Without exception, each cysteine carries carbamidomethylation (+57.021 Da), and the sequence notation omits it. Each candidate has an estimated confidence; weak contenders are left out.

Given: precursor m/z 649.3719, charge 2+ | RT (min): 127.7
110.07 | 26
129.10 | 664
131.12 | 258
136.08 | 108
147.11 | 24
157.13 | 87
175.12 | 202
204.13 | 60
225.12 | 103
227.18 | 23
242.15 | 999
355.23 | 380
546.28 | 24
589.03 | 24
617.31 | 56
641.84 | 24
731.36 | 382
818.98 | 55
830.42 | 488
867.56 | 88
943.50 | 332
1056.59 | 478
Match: LQLLVNAYAHR (99%)
Modifications: none | Monoisotopic mass: 1296.7303 Da | Protein match: Chromosome partitioning protein ParA (PP_0693, Q88Q05) | Protein positions: 672-682 | Protein's organism: Pseudomonas putida | Observed mass: 1296.729 Da | Order not shown by the fragments: L1-Q2, Y8-H10
Assigned peaks: 110.07 -> imm. H, 136.08 -> imm. Y, 175.12 -> y(1), 225.12 -> b(2)-NH3, 227.18 -> internal LL, 242.15 -> b(2), 355.23 -> b(3), 546.28 -> y(4), 617.31 -> y(5), 731.36 -> y(6), 830.42 -> y(7), 943.50 -> y(8), 1056.59 -> y(9)

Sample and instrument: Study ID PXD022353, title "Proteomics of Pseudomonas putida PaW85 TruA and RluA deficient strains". Sample source (organism): Pseudomonas putida KT2440. The sample: strain: PaW85 (KT2440 isogenic); material: whole cells; genotype: rluA deletion; medium: M9 glucose + casamino acids; time: mid-log phase. Digestion was done with trypsin. The mass spectrometer was LTQ Orbitrap XL.